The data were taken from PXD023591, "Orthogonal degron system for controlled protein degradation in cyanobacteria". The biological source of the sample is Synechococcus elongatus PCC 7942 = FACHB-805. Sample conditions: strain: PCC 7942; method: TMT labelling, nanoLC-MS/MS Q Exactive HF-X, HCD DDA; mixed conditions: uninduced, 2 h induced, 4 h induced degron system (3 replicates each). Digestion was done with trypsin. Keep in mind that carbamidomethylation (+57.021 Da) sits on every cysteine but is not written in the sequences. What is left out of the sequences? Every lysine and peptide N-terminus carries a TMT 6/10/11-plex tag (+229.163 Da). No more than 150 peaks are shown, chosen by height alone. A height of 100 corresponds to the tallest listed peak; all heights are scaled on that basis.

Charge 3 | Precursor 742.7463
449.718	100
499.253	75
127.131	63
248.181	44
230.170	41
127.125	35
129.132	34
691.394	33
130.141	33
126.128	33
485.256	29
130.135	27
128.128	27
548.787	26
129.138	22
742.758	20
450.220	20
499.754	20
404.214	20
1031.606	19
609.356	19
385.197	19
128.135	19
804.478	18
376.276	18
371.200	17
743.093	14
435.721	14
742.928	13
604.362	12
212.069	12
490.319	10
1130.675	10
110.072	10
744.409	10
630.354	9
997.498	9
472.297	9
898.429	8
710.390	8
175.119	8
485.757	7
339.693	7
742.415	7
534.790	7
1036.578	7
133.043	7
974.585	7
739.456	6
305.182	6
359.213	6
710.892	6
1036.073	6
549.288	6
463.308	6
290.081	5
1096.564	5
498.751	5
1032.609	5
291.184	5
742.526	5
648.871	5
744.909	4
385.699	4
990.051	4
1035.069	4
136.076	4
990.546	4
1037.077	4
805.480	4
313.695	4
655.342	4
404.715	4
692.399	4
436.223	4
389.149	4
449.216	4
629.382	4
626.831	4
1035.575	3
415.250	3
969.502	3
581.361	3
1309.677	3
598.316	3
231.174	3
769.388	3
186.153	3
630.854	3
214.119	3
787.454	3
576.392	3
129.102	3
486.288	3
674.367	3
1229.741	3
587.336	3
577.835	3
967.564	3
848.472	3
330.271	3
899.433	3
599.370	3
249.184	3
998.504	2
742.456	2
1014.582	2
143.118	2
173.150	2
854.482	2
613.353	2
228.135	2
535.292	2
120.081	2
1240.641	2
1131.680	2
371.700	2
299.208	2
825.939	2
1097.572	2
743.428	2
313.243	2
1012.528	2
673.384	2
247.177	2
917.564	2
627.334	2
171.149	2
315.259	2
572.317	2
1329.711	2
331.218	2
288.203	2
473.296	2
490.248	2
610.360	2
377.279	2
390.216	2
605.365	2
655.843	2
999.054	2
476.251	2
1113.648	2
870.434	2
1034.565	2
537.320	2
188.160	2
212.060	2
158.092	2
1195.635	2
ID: ELHCEVVVGGILSNNK - secure, 99%
Elemental formula: C91[13C]8H166N24[15N]2O29S
Cleavages seen: 15 of 15
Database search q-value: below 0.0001
From protein: Pyruvate kinase (Synpcc7942_0098, Q31S39)
Location: 147-162
Precursor neutral mass: 2225.217 Da
Stretches of unproven order: none
Fragment annotation:
immonium H: 110.072
reporter ion: 126.128
reporter ion: 127.125
reporter ion: 127.131
reporter ion: 128.128
reporter ion: 128.135
reporter ion: 129.132
reporter ion: 129.138
reporter ion: 130.135
reporter ion: 130.141
immonium C(cam): 133.043
internal-VGG: 214.119
internal-GGI: 228.135
intact tag: 230.170
intact tag 13C: 231.174
internal-CE: 290.081
b3++: 305.182
a1+: 331.218
b1+: 359.213
y1+: 376.276
y1+ 13C: 377.279
b4++: 385.197
b4++ 13C: 385.699
internal-CEV: 389.149
b5++: 449.718
b5++ 13C: 450.220
b2+: 472.297
b2+ 13C: 473.296
b6-H2O++: 490.248
y2+: 490.319
b6++: 499.253
b6++ 13C: 499.754
b7++: 548.787
b7++ 13C: 549.288
a3+: 581.361
y3-NH3+: 587.336
b8++: 598.316
y3+: 604.362
y3+ 13C: 605.365
b3+: 609.356
b3+ 13C: 610.360
b9++: 626.831
b9++ 13C: 627.334
b10++: 655.342
b10++ 13C: 655.843
y4-H2O+: 673.384
y4-NH3+: 674.367
y4+: 691.394
y4+ 13C: 692.399
b4+: 769.388
y5-NH3+: 787.454
y5+: 804.478
y5+ 13C: 805.480
a5+: 870.434
b5+: 898.429
b5+ 13C: 899.433
y6+: 917.564
a6+: 969.502
y7+: 974.585
b6+: 997.498
b6+ 13C: 998.504
y8-NH3+: 1014.582
y8+: 1031.606
y8+ 13C: 1032.609
b7+: 1096.564
b7+ 13C: 1097.572
y9-NH3+: 1113.648
y9+: 1130.675
y9+ 13C: 1131.680
b8+: 1195.635
y10+: 1229.741
b10+: 1309.677